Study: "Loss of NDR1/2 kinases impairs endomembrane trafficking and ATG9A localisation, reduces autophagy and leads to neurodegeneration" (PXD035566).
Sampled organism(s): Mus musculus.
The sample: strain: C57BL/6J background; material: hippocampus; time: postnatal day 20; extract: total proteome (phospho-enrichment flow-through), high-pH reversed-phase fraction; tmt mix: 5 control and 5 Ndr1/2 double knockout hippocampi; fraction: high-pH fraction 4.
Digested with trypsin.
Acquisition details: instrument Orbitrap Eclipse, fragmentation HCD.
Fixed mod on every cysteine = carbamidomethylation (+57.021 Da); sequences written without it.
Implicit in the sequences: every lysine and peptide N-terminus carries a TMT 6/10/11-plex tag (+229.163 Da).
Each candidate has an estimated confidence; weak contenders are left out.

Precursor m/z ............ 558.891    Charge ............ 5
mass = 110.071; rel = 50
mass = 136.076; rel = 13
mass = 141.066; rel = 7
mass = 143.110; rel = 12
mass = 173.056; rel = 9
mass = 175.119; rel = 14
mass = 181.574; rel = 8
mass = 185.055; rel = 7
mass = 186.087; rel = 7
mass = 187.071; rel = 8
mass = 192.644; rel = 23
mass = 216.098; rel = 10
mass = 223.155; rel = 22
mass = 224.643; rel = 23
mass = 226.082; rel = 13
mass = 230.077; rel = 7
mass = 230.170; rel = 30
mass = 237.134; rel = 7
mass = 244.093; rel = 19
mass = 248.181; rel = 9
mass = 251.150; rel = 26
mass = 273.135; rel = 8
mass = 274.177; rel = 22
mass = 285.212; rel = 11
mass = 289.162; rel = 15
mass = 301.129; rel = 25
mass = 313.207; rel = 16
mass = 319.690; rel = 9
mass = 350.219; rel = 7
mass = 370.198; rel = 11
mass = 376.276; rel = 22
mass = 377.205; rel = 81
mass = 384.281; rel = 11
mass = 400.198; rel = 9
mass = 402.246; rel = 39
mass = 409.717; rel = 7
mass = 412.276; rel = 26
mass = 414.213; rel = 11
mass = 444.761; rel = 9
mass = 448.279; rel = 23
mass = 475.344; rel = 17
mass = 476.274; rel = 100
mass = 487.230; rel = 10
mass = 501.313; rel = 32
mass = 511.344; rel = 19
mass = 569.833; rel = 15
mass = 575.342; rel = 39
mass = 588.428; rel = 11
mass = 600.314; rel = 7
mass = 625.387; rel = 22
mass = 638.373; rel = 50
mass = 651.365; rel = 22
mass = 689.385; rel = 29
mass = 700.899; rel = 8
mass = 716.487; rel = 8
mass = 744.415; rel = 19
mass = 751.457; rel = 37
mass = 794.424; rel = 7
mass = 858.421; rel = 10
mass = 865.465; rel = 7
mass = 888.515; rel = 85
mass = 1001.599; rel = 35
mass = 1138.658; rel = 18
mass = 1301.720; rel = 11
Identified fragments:
m/z 476.274: b2
m/z 888.515: y8
m/z 377.205: b1
m/z 638.373: y6
m/z 110.071: imm. H
m/z 402.246: y4
m/z 575.342: b3
m/z 751.457: y7
m/z 1001.599: y9
m/z 501.313: y5
m/z 230.170: cleaved tag
m/z 689.385: b4
m/z 251.150: int(HI)
m/z 412.276: b2-CH4SO
m/z 301.129: int(YH)
m/z 448.279: a2
m/z 651.365: y11++
m/z 223.155: int(HI-CO)
m/z 625.387: b4-CH4SO
m/z 244.093: int(NE)
m/z 511.344: b3-CH4SO
m/z 744.415: y13++
m/z 1138.658: y10
m/z 289.162: y3
m/z 569.833: y10++
m/z 175.119: y1
m/z 136.076: imm. Y
m/z 226.082: int(NE-H2O)
m/z 1301.720: y11
m/z 414.213: int(YHI)
m/z 487.230: int(SVYH)
m/z 216.098: int(QS)
m/z 858.421: b6-NH3
m/z 319.690: y6++
m/z 444.761: y8++
m/z 400.198: int(VYH)
m/z 173.056: int(DG)
m/z 187.071: int(EG)
m/z 700.899: y12++
m/z 273.135: int(YH-CO)
m/z 237.134: int(HV)
m/z 230.077: int(DGG)
m/z 865.465: y16++
m/z 350.219: int(LHV)
m/z 186.087: int(GQ)
ID: M(ox)VVNEGADGGQSVYHIHLHVLGGR
Confidence: 99%
Monoisotopic mass: 2789.4234 Da; Explained intensity: 82%; Protein: Adenosine 5'-monophosphoramidase HINT1 (Hint1, P70349); Location: 96-119; Species: Mus musculus; Measured neutral mass: 2789.419 Da